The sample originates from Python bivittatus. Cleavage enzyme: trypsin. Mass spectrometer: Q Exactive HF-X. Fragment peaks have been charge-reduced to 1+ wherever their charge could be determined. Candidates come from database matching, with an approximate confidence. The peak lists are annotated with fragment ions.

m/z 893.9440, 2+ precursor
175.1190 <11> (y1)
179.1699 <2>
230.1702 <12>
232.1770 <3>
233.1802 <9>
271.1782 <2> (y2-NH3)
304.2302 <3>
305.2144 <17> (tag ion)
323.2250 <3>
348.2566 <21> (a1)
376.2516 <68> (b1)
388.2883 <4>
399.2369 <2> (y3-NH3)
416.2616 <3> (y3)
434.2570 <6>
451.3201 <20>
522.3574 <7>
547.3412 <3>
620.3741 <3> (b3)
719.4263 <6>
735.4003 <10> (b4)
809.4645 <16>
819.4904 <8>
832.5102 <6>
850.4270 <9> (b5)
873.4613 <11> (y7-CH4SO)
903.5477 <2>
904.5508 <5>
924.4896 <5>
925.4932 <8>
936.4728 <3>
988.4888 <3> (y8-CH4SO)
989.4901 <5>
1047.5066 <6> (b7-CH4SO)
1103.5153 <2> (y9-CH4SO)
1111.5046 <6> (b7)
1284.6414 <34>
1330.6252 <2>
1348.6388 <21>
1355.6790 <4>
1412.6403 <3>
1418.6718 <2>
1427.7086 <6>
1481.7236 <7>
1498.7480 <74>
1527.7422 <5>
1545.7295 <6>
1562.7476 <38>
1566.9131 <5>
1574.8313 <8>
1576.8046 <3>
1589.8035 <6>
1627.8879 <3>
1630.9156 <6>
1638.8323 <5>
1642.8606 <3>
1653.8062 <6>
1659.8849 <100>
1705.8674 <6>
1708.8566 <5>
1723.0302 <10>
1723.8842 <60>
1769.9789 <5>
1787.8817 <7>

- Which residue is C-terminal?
  Arginine, i.e. R.

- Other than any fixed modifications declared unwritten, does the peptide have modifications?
  Yes, report a TMTpro tag on the N-terminus, oxidation on M7 and oxidation on M9.

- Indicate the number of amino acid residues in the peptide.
  It has 12 residues.

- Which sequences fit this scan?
  #1 [TMTpro]-APFDDNM[Oxidation]LM[Oxidation]QIR (0.99)

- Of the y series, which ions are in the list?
  y1 and y3.

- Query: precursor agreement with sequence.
  m/z (calc) = 893.9430; error = +1.1 ppm.